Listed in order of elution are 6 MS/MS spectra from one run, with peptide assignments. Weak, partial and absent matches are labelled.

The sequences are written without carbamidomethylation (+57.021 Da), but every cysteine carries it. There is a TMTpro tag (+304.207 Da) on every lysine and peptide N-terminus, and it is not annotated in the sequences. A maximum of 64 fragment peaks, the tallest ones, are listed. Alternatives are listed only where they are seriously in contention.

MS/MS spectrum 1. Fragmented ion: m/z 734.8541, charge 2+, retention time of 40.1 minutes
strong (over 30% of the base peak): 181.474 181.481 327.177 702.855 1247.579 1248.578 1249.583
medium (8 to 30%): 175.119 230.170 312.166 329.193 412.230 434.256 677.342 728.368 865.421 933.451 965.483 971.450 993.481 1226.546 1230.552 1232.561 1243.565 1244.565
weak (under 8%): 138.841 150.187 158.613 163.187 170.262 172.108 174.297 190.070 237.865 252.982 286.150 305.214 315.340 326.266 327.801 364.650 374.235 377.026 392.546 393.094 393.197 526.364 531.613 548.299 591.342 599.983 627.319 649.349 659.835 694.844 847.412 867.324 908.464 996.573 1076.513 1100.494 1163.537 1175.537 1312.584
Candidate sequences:
#1 ENETSQM[Oxidation]PGR - probable
Modified residues: oxidation on M7
Chemical formula: C52[13C]7H98N16[15N]2O23S
Observed mass: 1467.694 Da
Fragment assignments: 175.119 is y1 | 305.214 is intact tag | 312.166 is y3-NH3 | 329.193 is y3 | 412.230 is y4-CH4SO | 434.256 is b1 | 548.299 is b2 | 627.319 is y6-CH4SO | 649.349 is a3 | 677.342 is b3 | 702.855 is prec-CH4SO^2 | 728.368 is y7-CH4SO | 847.412 is b5-H2O | 865.421 is b5 | 965.483 is a6 | 971.450 is y9-CH4SO | 993.481 is b6 | 1076.513 is b7-CH4SO

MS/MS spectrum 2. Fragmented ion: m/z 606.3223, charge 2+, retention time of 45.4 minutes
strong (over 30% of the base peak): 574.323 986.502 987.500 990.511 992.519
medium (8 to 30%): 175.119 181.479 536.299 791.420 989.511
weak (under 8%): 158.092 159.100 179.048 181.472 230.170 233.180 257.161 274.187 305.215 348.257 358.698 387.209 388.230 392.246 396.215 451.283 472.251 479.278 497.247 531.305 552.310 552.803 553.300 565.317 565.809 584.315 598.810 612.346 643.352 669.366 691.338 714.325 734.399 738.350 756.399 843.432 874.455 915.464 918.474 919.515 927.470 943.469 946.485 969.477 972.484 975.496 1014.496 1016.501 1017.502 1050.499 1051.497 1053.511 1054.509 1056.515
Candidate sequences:
#1 SSGPTGM[Oxidation]VR - probable
Modified residues: oxidation on M7
Chemical formula: C43[13C]7H87N13[15N]2O17S
Observed mass: 1210.630 Da
Fragment assignments: 158.092 is y1-NH3 | 175.119 is y1 | 257.161 is y2-NH3 | 274.187 is y2 | 305.215 is intact tag | 392.246 is b1 | 451.283 is a2 | 479.278 is b2 | 536.299 is b3 | 574.323 is prec-CH4SO^2 | 612.346 is y6-CH4SO | 669.366 is y7-CH4SO | 734.399 is b5 | 756.399 is y8-CH4SO | 791.420 is b6 | 874.455 is b7-CH4SO

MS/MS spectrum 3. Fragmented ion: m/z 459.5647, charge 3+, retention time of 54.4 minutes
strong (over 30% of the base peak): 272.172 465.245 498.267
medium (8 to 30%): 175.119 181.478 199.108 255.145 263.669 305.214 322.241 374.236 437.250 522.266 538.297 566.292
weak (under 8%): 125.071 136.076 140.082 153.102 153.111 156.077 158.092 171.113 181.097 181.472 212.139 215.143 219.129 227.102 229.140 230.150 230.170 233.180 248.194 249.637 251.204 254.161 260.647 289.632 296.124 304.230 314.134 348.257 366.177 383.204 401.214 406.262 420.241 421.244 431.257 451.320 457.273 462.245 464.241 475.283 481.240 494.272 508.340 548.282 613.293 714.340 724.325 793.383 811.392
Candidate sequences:
#1 CTPTDPEPR - secure
Modified residues: only the fixed ones
Chemical formula: C51[13C]7H94N14[15N]2O20S
Observed mass: 1375.672 Da
Fragment assignments: 158.092 is y1-NH3 | 171.113 is internal TP-CO | 175.119 is y1 | 181.097 is internal TP-H2O | 199.108 is internal TP | 227.102 is internal PE | 249.637 is y4^2 | 254.161 is y2-H2O | 255.145 is y2-NH3 | 272.172 is y2 | 296.124 is internal PTD-H2O | 305.214 is intact tag | 314.134 is internal PTD | 383.204 is y3-H2O | 401.214 is y3 | 437.250 is a1 | 465.245 is b1 | 481.240 is y4-NH3 | 498.267 is y4 | 538.297 is a2 | 548.282 is b2-H2O | 566.292 is b2 | 613.293 is y5 | 714.340 is y6 | 793.383 is y7-H2O | 811.392 is y7

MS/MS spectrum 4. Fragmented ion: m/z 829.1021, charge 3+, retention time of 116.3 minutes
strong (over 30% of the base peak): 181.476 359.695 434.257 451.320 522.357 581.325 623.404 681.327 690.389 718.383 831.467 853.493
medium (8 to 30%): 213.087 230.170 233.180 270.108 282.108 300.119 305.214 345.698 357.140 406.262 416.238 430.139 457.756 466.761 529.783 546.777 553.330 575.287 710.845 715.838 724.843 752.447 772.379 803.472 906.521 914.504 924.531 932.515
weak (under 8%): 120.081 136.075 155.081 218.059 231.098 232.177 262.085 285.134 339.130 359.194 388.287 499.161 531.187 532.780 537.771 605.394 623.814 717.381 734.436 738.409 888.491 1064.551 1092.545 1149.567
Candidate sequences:
#1 EFHITCGPDSLATETAK - secure
Modified residues: only the fixed ones
Chemical formula: C96[13C]14H175N23[15N]4O35S
Observed mass: 2484.284 Da
Fragment assignments: 120.081 is Imm-F | 155.081 is internal GP | 213.087 is internal PD | 218.059 is internal CG | 231.098 is internal TE | 262.085 is internal TC | 270.108 is internal GPD | 282.108 is internal PDS-H2O | 285.134 is internal FH | 300.119 is internal PDS | 305.214 is intact tag | 357.140 is internal GPDS | 359.695 is b3^2 | 406.262 is a1 | 416.238 is b4^2 | 430.139 is internal CGPD | 434.257 is b1 | 451.320 is y1 | 457.756 is b5-H2O^2 | 466.761 is b5^2 | 522.357 is y2 | 537.771 is b6-H2O^2 | 546.777 is b6^2 | 553.330 is a2 | 575.287 is b7^2 | 581.325 is b2 | 605.394 is y3-H2O | 623.404 is y3 | 623.814 is b8^2 | 681.327 is b9^2 | 690.389 is a3 | 715.838 is b10-H2O^2 | 718.383 is b3 | 724.843 is b10^2 | 734.436 is y4-H2O | 752.447 is y4 | 772.379 is b11-H2O^2 | 803.472 is a4 | 831.467 is b4 | 853.493 is y5 | 906.521 is y6-H2O | 914.504 is b5-H2O | 924.531 is y6 | 932.515 is b5 | 1064.551 is a6 | 1092.545 is b6 | 1149.567 is b7

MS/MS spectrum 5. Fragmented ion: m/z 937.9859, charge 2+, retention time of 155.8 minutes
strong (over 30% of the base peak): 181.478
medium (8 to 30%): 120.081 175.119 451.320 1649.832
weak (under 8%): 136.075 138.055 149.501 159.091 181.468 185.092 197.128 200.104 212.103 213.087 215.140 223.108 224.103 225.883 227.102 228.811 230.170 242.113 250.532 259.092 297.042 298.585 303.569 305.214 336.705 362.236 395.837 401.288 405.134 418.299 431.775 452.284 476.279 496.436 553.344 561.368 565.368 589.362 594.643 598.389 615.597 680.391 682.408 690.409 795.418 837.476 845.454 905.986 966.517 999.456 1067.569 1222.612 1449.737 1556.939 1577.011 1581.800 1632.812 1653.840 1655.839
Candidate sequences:
#1 GNITFETM[Oxidation]MEILR - uncertain
#2 GNITFETMM[Oxidation]EILR - uncertain
Positional isomers that this scan does not fully resolve.
Observed mass: 1873.957 Da
Fragment assignments, assuming the first: 120.081 is Imm-F | 175.119 is y1 | 305.214 is intact tag | 362.236 is b1 | 401.288 is y3 | 476.279 is b2 | 561.368 is a3 | 589.362 is b3 | 690.409 is b4 | 837.476 is b5 | 845.454 is y7-CH4SO | 905.986 is prec-CH4SO^2 | 966.517 is b6 | 1067.569 is b7 | 1222.612 is y10-CH4SO | 1449.737 is y12-CH4SO

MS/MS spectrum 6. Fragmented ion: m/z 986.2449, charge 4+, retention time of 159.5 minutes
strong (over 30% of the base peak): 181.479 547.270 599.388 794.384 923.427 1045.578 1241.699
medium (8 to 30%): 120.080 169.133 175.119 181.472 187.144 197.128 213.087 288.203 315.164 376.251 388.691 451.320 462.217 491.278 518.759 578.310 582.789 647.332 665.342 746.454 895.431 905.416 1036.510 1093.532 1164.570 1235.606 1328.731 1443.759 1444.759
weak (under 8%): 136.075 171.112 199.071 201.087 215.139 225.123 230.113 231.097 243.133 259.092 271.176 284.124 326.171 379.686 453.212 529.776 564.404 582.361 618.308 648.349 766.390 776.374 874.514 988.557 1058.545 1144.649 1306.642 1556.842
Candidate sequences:
#1 ADSSEELGAAAETLETQSGSFLDSPVGNQFPTLIR - secure
Modified residues: only the fixed ones
Chemical formula: C164[13C]7H270N42[15N]2O62
Observed mass: 3940.950 Da
Fragment assignments: 120.080 is Imm-F | 169.133 is internal PV-CO | 171.112 is internal LG | 175.119 is y1 | 187.144 is internal TL-CO | 197.128 is internal PV | 201.087 is internal AE | 213.087 is internal ET-H2O | 215.139 is internal TL | 225.123 is internal EL-H2O | 230.113 is internal TQ | 231.097 is internal ET | 243.133 is internal EL | 259.092 is internal EE | 271.176 is y2-NH3 | 288.203 is y2 | 376.251 is b1 | 491.278 is b2 | 578.310 is b3 | 582.361 is y5-NH3 | 599.388 is y5 | 647.332 is b4-H2O | 665.342 is b4 | 746.454 is y6 | 766.390 is a5 | 776.374 is b5-H2O | 794.384 is b5 | 874.514 is y7 | 895.431 is a6 | 905.416 is b6-H2O | 923.427 is b6 | 988.557 is y8 | 1036.510 is b7 | 1045.578 is y9 | 1093.532 is b8 | 1144.649 is y10 | 1164.570 is b9 | 1235.606 is b10 | 1241.699 is y11 | 1306.642 is b11 | 1328.731 is y12 | 1443.759 is y13 | 1444.759 is y13 13C | 1556.842 is y14

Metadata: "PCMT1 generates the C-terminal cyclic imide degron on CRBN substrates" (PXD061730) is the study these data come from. Species in the dataset: Homo sapiens and Mus musculus. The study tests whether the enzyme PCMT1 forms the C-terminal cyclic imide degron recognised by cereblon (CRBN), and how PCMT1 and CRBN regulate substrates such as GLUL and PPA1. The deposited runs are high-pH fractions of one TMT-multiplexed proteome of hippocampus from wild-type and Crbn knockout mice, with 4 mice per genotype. Recorded for this sample: run type: fraction series; material: hippocampus; tmt channels: wild type and Crbn knockout mice (4 each); fraction: 4. The digest was prepared with trypsin. Precursors were fragmented using HCD; instrument: Orbitrap Eclipse.